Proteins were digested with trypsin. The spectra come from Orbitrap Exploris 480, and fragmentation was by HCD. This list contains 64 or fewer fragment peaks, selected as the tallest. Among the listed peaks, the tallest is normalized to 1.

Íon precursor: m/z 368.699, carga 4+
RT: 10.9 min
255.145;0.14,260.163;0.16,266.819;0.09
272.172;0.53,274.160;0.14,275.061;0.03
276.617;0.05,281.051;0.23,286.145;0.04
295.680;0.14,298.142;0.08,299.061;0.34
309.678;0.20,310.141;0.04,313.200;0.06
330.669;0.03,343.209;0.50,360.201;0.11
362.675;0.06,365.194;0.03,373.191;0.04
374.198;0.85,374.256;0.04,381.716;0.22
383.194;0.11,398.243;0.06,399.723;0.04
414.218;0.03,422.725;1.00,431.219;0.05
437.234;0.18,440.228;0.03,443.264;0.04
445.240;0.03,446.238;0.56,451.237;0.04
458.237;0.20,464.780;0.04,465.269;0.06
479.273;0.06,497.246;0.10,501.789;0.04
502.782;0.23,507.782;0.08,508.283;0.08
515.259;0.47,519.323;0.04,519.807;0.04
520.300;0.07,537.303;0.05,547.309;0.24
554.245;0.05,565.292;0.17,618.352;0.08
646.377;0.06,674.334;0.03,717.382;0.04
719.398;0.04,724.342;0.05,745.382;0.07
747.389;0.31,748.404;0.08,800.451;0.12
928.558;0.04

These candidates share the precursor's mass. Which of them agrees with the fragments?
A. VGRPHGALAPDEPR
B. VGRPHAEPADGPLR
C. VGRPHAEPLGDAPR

Best fit: C

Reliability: 99%
Ions assigned: 255.145 (y2-NH3); 272.172 (y2); 274.160 (b5^2+); 298.142 (AEP internal); 309.678 (b6^2+); 313.200 (b3); 343.209 (y3); 365.194 (b7-H2O^2+); 374.198 (b7^2+); 383.194 (PLGD internal); 414.218 (b8-NH3^2+); 422.725 (b8^2+); 440.228 (y4-H2O); 458.237 (y4); 479.273 (b9^2+); 497.246 (y5-H2O); 507.782 (b10^2+); 508.283 (b10^2+ 13C); 515.259 (y5); 547.309 (b5); 565.292 (b11^2+); 618.352 (b6); 719.398 (a7); 747.389 (b7)